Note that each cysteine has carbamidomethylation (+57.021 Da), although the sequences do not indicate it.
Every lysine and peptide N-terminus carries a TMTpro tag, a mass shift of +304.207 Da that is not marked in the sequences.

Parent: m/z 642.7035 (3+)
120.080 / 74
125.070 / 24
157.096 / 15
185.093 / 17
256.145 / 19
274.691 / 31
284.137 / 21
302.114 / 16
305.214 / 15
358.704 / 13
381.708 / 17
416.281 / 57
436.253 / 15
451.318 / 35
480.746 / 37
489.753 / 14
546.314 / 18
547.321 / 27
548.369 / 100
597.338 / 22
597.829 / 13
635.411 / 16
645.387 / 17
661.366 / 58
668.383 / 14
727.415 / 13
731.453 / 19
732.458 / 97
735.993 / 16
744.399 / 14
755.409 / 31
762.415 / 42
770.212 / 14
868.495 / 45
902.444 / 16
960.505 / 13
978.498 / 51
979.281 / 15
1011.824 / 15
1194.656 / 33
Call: none found
Precursor neutral mass: 1925.089 Da

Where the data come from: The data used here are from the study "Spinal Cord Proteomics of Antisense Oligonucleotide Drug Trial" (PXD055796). This one is from Homo sapiens. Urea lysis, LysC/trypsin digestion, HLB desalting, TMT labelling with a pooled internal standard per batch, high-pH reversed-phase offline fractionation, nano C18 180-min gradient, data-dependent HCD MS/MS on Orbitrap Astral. The sample: run type: fraction series; material: spinal cord tissue; extract: high-pH reversed-phase peptide fraction; fraction: 28. Protein digestion was performed with trypsin. The instrument in this experiment was Orbitrap Astral; ions were fragmented by HCD.